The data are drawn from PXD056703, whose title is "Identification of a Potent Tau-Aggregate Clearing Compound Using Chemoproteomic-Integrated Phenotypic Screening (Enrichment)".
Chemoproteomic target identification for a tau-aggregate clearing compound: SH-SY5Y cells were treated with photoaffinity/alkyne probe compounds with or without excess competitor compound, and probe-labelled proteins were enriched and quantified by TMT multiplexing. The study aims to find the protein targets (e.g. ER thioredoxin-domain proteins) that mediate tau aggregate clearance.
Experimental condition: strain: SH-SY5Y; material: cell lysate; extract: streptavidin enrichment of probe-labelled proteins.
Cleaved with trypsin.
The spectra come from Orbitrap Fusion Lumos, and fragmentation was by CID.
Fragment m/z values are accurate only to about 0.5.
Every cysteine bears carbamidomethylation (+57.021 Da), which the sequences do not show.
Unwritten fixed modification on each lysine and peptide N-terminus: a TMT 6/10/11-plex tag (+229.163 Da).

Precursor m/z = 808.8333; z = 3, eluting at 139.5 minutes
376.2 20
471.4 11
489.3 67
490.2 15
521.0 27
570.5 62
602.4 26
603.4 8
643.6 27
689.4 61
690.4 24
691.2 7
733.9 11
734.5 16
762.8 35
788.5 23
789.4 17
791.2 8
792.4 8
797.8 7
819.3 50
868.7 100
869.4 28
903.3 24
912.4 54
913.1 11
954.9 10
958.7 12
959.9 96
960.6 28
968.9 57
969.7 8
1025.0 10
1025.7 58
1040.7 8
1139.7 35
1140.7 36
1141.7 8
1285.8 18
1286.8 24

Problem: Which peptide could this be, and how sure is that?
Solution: RIEIAEVVPTEGLVSILK - confident

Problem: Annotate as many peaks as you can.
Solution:
y1	376.2
y2	489.3
y3	602.4
y4	689.4
y5	788.5
y7	958.7
y10	1285.8
y10++	643.6
b7	1040.7
b7++	521.0
b8	1139.7
b8++	570.5
b11++	733.9
b12++	762.8
b13++	819.3
b14++	868.7
b15++	912.4
b16++	968.9
b17++	1025.0
y13-H2O++	797.8
y2 iso1	490.2
y3 iso1	603.4
y4 iso1	690.4

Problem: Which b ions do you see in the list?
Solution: b7, b8, b11, b12, b13, b14, b15, b16 and b17.

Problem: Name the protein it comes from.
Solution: Consortin (CNST, Q6PJW8), residues 607 to 624.